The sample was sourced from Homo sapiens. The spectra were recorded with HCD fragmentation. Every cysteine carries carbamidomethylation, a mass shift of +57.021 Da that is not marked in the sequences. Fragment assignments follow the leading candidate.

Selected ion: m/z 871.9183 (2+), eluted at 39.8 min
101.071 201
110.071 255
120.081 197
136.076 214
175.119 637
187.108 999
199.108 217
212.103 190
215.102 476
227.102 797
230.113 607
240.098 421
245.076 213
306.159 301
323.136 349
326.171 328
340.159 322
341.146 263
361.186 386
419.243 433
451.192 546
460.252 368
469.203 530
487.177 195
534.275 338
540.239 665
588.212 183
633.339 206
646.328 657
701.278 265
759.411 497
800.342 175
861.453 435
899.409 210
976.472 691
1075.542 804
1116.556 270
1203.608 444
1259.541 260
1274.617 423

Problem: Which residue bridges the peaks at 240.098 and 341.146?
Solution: For a gap of 101.048, the match is threonine (T), with residue mass 101.048.

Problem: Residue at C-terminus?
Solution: Arginine, R.

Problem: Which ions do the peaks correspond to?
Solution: {"175.119": "y1 +R", "306.159": "y2 +M", "419.243": "y3 +I", "534.275": "y4 +D", "633.339": "y5 +V", "861.453": "y7 +EV", "976.472": "y8 +D", "1075.542": "y9 +V", "1203.608": "y10 +Q", "240.098": "b2 +[-17.0265]-QQ", "341.146": "b3 +T", "469.203": "b4 +Q", "540.239": "b5 +A", "323.136": "b3-H2O", "451.192": "b4-H2O", "212.103": "a2", "187.108": "internal VD-CO", "215.102": "internal VD", "230.113": "internal QT", "245.076": "internal DE", "101.071": "imm. Q"}

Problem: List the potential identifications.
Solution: [-17.0265]-QQTQAQVDEVVDIMR [confident]

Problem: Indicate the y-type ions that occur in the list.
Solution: y1, y2, y3, y4, y5, y7, y8, y9 and y10.

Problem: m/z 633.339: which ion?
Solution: m/z: 633.339 | Ion: y5 | Description: the last 5 residues (VDIMR), charge 1+

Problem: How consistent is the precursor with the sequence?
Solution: The calculated m/z comes out at 871.9225, for an error of -4.8 ppm.